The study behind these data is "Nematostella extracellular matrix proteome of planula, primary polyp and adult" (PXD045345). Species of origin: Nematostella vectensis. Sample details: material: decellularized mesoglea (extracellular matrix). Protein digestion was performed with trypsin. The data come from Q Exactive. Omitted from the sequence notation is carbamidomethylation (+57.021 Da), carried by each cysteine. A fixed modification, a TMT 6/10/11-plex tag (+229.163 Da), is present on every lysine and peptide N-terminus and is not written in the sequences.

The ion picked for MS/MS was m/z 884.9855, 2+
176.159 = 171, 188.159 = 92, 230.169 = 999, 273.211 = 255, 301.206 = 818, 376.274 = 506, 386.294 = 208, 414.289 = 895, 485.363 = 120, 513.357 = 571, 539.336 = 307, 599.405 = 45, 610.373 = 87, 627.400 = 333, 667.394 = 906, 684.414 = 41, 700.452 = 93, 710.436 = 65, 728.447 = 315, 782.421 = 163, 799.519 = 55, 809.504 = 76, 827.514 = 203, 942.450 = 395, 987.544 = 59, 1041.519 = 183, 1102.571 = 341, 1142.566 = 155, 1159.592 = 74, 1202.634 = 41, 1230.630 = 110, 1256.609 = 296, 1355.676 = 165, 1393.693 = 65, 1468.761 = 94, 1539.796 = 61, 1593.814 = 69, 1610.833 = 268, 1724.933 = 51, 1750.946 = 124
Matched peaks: y1 +K at 376.274 | y2 +Y at 539.336 | y3 +A at 610.373 | y4 +G at 667.394 | y5 +D at 782.421 | y6 +C at 942.450 | y7 +V at 1041.519 | y8 +T at 1142.566 | y9 +N at 1256.609 | y10 +V at 1355.676 | y11 +L at 1468.761 | b1 +A at 301.206 | b2 +L at 414.289 | b3 +V at 513.357 | b4 +N at 627.400 | b5 +T at 728.447 | b6 +V at 827.514 | b7 +C at 987.544 | b8 +D at 1102.571 | b9 +G at 1159.592 | b10 +A at 1230.630 | b11 +Y at 1393.693 | b5-H2O at 710.436 | b6-H2O at 809.504 | a1 at 273.211 | a2 at 386.294 | a3 at 485.363 | a4 at 599.405 | a5 at 700.452 | a6 at 799.519 | a10 at 1202.634 | cleaved tag at 230.169
Ranking:
- ALVNTVCDGAYK (99%)
Modified residues: only the fixed ones
Elemental formula: C72[13C]8H131N17[15N]2O23S
Matched intensity: 91%
Cleavages seen: 11 of 11
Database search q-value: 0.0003
Protein match: Uncharacterized protein (NEMVEDRAFT_v1g207295, A7S5X4)
Protein positions: 965-976
Precursor neutral mass: 1767.956 Da
Residues the ladder does not order: none